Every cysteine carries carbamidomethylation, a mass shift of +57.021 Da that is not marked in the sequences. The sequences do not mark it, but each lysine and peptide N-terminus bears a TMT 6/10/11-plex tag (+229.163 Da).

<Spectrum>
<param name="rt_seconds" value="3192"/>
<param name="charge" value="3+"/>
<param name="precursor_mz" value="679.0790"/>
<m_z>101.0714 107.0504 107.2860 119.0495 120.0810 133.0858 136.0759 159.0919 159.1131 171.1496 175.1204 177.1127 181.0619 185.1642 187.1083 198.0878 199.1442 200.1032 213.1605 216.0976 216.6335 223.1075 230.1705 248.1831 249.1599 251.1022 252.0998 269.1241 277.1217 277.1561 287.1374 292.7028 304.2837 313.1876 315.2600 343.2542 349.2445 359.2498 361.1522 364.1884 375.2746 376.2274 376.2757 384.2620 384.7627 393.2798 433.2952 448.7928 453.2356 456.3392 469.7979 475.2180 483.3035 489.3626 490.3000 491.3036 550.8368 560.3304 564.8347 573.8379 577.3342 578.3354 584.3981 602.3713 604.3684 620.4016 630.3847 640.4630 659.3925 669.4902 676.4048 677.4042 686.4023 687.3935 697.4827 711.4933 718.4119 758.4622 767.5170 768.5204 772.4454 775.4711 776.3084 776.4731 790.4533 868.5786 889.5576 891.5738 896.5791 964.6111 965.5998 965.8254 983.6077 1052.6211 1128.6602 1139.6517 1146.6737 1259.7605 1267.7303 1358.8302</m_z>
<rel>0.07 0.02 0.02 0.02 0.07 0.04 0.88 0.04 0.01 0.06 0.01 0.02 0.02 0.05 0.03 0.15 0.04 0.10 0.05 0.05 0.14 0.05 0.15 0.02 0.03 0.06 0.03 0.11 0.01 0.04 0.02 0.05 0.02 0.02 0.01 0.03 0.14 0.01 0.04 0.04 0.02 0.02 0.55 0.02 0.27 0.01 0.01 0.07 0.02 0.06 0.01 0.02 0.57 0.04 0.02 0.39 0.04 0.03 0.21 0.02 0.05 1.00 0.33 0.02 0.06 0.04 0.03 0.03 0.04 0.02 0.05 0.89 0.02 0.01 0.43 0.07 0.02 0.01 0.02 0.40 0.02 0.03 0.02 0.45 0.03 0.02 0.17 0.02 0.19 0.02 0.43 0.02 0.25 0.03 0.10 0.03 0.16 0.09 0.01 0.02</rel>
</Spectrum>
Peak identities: 101.07 immonium Q, 136.08 immonium Y, 159.11 internal VS-CO, 171.15 internal VV-CO, 185.16 internal LV-CO, 187.11 internal VS, 198.09 internal QS-H2O, 199.14 internal VV, 200.10 internal AQ, 213.16 internal LV, 216.10 internal QS, 223.11 internal SY-CO, 230.17 cleaved tag, 249.16 internal YL-CO, 251.10 internal SY, 269.12 internal AQS-H2O, 277.16 internal YL, 287.14 internal AQS, 313.19 internal QIA, 315.26 a1, 343.25 b1, 359.25 y1-NH3, 364.19 internal SYL, 376.28 y1, 456.34 b2, 491.30 y2, 560.33 y3-H2O, 578.34 y3, 584.40 b3, 659.39 y4-H2O, 669.49 a4, 677.40 y4, 697.48 b4, 758.46 y5-H2O, 768.52 b5, 776.47 y5, 790.45 y12 2+, 868.58 a6, 889.56 y6, 896.58 b6, 965.60 b7-H2O, 983.61 b7, 1052.62 y7, 1128.66 b8-H2O, 1139.65 y8, 1146.67 b8, 1259.76 b9, 1358.83 b10
Best match: ILQIAQSYLVVSDK
ID confidence: very strong, 99%
Close rivals: -
Mods: only the fixed ones
Molecular formula: C88[13C]8H161N19[15N]2O26
Error: +1.0 ppm
Intensity explained: 76%
Bond coverage: 13 of 13
Residues whose order the peaks leave open: none

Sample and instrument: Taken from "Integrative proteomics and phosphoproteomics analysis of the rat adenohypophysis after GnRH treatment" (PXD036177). The sample originates from Rattus norvegicus. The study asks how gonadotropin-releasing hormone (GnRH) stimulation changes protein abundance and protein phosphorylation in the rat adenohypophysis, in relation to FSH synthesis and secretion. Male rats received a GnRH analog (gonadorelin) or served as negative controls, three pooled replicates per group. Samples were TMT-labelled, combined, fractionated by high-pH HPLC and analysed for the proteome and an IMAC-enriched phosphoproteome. Conditions of this sample: material: adenohypophysis; multiplexed conditions: negative control and GnRH (gonadorelin) treated. Digest: trypsin. The spectra come from Q Exactive HF, and fragmentation was by HCD.